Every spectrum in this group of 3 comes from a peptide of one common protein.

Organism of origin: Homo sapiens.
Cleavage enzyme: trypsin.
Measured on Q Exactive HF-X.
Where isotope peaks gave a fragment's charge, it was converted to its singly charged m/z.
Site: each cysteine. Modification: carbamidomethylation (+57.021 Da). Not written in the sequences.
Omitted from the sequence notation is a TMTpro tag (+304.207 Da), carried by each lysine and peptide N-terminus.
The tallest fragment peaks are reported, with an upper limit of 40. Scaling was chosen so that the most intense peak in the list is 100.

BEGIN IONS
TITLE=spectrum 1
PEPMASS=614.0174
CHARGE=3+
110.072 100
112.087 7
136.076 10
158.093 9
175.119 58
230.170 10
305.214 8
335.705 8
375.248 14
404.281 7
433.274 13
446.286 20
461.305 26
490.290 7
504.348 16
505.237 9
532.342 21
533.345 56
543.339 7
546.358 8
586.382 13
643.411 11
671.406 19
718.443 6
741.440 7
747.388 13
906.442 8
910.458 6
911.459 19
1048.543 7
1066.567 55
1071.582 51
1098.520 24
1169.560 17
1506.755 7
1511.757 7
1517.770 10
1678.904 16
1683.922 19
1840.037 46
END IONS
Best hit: QLIDKETNDR (confident, 99%)
Marked peaks: 175.119 y1, 1840.037 p, 433.274 b1, 505.237 y4, 158.093 y1-NH3, 305.214 cleaved tag, 546.358 b2, 112.087 immonium R-NH3

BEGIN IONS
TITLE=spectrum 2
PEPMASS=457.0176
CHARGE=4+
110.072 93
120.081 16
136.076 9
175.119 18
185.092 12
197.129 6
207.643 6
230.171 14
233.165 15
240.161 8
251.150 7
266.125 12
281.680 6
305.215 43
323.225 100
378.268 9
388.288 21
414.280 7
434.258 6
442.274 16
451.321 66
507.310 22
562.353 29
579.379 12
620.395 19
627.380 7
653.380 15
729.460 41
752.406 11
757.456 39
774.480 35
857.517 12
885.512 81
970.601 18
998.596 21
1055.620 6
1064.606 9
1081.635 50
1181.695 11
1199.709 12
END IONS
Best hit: TTIHQLTM[Oxidation]QK (confident, 99%)
Marked peaks: 110.072 immonium H, 885.512 b5, 451.321 y1, 1081.635 b7-H2O, 305.215 cleaved tag, 729.460 a4, 757.456 b4, 562.353 y2-NH3, 507.310 b2, 998.596 b6, 620.395 b3, 970.601 a6, 579.379 y2, 857.517 a5, 266.125 int HQ, 378.268 a1, 251.150 int IH, 434.258 b5-H2O 2+, 281.680 y2-NH3 2+

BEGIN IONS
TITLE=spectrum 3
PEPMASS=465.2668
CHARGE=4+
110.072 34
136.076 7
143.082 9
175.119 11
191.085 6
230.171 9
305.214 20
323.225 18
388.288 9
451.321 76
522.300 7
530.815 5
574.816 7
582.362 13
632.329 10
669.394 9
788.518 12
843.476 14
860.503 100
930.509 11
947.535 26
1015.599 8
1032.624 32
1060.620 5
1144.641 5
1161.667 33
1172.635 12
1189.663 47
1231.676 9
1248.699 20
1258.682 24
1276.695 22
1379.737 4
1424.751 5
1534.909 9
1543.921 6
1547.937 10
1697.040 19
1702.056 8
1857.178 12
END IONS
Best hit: RRQDSLESMK (confident, 99%)
Marked peaks: 860.503 b4, 451.321 y1, 1189.663 b7, 1161.667 a7, 1032.624 a6, 947.535 b5, 1258.682 b8-H2O, 1276.695 b8, 305.214 cleaved tag, 1248.699 a8, 843.476 b4-NH3, 582.362 y2, 1172.635 b7-NH3, 930.509 b5-NH3, 669.394 y3, 522.300 b6-NH3 2+, 530.815 b6 2+, 1060.620 b6, 1379.737 y9-H2O

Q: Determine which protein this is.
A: Desmoplakin (DSP, P15924).